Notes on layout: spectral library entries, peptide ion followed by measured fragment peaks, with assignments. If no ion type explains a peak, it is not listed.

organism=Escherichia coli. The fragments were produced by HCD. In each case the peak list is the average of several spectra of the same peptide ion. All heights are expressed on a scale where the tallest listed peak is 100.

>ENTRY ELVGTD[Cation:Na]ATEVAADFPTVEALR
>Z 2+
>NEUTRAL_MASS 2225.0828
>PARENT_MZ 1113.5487
112.087  9 imm(R-NH3); 120.081  20 imm(F); 157.134  6 int. AL-CO; 158.093  16 y1-NH3; 175.119  98 y1; 185.129  6 int. AL; 199.108  5 int. PT; 201.124  8 int. TV
215.139  47 a2; 243.133  34 b2; 271.178  11 y2-NH3; 288.204  10 y2; 342.211  9 b3; 359.240  37 y3; 427.223  7 int. PTVE; 488.287  6 y4
587.354  5 y5; 637.280  53 b6; 785.458  14 y7; 910.423  6 a9; 915.502  11 y8-NH3; 920.400  4 b9-H2O; 932.521  100 y8; 938.431  11 b9
1049.029  13 y20++; 1104.545  40 precursor-H2O++; 1151.567  8 a12; 1179.590  6 b12; 1276.585  13 b13-H2O; 1288.710  11 y12; 1294.582  87 b13; 1441.663  11 b14
1589.825  11 y15
Estimated probability: 99%

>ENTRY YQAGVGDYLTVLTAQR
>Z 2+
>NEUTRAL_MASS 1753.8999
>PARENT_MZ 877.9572
136.076  100 imm(Y); 175.119  22 y1; 275.103  12 b2-NH3; 292.129  46 b2; 345.156  11 b3-H2O; 363.165  12 b3; 374.214  12 y3; 475.261  14 y4
588.348  17 y5; 788.463  24 y7; 901.538  15 y8; 1064.603  21 y9; 1236.661  59 y11; 1392.744  19 y13; 1463.785  28 y14
Estimated probability: 99%

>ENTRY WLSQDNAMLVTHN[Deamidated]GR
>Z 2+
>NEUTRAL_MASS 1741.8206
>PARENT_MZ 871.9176
110.072  8 imm(H); 159.091  24 imm(W); 175.119  16 y1; 216.097  10 int. SQ; 232.140  100 y2; 272.175  87 a2; 300.170  36 b2; 329.154  7 y3-H2O
331.123  8 int. SQD; 347.167  68 y3; 387.202  12 b3; 484.223  33 y4; 557.271  6 y10++; 585.273  80 y5; 670.307  6 y12-NH3++; 684.343  44 y6
713.827  7 y13-NH3++; 722.335  41 y13++; 778.878  11 y14++; 797.428  40 y7; 798.421  9 y7 13C; 815.363  6 b7; 863.408  29 precursor-NH3++; 928.466  43 y8
999.503  23 y9; 1113.546  32 y10; 1228.574  32 y11; 1259.613  25 b11; 1339.593  6 y12-NH3; 1356.629  12 y12; 1426.645  8 y13-NH3; 1443.662  61 y13
1511.704  8 b13
Estimated probability: 99%